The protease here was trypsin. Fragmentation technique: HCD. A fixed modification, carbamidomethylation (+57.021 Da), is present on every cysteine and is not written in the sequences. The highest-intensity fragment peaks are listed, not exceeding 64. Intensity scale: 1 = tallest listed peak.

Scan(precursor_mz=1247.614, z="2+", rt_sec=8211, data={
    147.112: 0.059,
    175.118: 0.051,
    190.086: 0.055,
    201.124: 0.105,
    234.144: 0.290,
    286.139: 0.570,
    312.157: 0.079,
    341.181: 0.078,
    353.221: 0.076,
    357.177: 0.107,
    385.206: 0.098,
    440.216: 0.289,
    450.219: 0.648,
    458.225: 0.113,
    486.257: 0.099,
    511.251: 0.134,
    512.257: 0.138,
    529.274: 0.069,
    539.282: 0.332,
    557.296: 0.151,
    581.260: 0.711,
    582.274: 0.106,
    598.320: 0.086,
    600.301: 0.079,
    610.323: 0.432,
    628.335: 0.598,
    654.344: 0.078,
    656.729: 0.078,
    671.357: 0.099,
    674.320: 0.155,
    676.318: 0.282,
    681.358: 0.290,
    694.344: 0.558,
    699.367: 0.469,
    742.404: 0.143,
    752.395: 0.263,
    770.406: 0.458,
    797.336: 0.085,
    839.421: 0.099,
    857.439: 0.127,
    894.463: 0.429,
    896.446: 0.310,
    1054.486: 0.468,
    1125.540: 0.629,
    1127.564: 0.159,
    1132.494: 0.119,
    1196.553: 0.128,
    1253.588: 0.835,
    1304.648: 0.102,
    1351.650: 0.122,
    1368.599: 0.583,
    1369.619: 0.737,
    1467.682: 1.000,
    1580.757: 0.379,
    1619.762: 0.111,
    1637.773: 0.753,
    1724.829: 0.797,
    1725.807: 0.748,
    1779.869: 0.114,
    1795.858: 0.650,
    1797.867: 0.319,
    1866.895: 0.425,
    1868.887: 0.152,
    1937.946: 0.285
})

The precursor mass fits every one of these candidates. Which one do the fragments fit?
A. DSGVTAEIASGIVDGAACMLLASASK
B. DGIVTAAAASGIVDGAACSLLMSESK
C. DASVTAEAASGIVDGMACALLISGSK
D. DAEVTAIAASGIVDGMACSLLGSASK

Option B, DGIVTAAAASGIVDGAACSLLMSESK.

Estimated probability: 0.99
Annotated peaks:
y1	147.112
int VT	201.124
y2	234.144
b3	286.139
b4	385.206
y4	450.219
b5	486.257
b6-H2O	539.282
b6	557.296
y5	581.260
b7-H2O	610.323
b7	628.335
b8-H2O	681.358
y6	694.344
b8	699.367
a9	742.404
b9-H2O	752.395
b9	770.406
b10-H2O	839.421
b10	857.439
y8	894.463
b11-H2O	896.446
y9	1054.486
y10	1125.540
y11	1196.553
y12	1253.588
y13	1368.599
y14	1467.682
y15	1580.757
y16-H2O	1619.762
y16	1637.773
y17	1724.829
y18	1795.858
y19	1866.895
y20	1937.946